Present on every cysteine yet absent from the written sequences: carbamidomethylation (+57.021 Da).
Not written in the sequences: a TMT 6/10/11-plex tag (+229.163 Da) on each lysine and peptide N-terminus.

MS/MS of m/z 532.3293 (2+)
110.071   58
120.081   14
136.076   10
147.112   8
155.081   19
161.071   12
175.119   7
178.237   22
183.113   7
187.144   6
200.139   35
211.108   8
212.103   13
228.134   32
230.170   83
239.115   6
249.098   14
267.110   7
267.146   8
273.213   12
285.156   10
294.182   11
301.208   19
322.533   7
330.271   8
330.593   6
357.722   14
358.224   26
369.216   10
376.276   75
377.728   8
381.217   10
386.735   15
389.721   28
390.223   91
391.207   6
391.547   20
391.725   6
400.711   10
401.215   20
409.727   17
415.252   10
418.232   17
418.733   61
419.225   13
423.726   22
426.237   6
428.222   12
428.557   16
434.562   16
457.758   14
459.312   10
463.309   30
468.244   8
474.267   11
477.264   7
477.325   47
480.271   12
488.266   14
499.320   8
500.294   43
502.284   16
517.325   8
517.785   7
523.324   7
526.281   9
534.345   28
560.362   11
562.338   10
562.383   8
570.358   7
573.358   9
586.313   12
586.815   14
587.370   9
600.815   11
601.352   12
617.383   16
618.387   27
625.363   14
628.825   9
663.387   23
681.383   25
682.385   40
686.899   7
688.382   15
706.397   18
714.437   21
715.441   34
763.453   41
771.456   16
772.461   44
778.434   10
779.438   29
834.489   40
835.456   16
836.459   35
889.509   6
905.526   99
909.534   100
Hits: {"AGGSVSK": "90%"}
Modifications: only the fixed ones; Formula: C40[13C]8H84N10[15N]2O14; Matched intensity: 16%; Precursor neutral mass: 1062.644 Da; Order not shown by the fragments: none
Annotation:
230.170,whole tag
273.213,a1
301.208,b1
376.276,y1
415.252,b3
463.309,y2
502.284,b4
523.324,p-18(2+)
562.383,y3
573.358,a5
601.352,b5
688.382,b6
763.453,y6

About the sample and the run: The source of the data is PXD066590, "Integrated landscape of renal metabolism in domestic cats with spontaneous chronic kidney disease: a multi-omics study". Sample: Felis catus. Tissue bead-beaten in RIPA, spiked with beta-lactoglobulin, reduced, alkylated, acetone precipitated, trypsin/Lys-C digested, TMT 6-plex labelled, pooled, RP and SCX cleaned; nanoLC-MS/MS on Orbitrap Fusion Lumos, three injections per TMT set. Sample conditions: material: kidney medulla. The proteins underwent trypsin digestion. The peptides were measured on Orbitrap Fusion Lumos.